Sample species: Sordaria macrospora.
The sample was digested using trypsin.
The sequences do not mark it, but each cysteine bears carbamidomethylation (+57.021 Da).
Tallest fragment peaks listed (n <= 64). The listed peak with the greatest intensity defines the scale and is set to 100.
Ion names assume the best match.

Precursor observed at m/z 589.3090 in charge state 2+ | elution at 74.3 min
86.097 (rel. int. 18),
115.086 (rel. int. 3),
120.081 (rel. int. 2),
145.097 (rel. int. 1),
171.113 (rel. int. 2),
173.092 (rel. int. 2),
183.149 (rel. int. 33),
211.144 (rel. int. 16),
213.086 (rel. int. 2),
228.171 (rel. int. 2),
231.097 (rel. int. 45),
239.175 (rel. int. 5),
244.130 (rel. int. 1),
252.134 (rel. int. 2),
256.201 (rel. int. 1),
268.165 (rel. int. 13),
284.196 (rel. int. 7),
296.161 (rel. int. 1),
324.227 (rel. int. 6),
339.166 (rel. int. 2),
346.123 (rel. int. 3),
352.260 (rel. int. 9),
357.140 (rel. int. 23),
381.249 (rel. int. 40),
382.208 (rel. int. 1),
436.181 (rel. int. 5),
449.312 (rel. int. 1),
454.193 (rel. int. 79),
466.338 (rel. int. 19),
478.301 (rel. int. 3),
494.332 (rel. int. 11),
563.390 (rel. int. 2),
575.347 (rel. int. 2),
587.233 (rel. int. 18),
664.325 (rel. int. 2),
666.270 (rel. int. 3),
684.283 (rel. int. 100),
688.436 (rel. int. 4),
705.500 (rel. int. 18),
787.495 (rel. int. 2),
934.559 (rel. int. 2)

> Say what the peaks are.
231.097,y2
346.123,y3
587.233,y6
684.283,y7
171.113,b2
284.196,b3
381.249,b4
494.332,b5
688.436,b7
213.086,y2-H2O
666.270,y7-H2O
256.201,a3
466.338,a5
183.149,internal LP-CO
211.144,internal LP
252.134,internal PPG
268.165,internal GLP
324.227,internal LPI
339.166,internal PPGS
357.140,internal PGSD
454.193,internal PPGSD
86.097,imm. L/I

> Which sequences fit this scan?
LGLPIPPGSDPD
P(correct): 0.99
Other candidates: n/a

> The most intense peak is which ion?
Identity of m/z 684.283: y7 - the last 7 residues (PPGSDPD), charge 1+.

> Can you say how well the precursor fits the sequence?
Referenced to the computed m/z of 589.3086, the error is +0.7 ppm.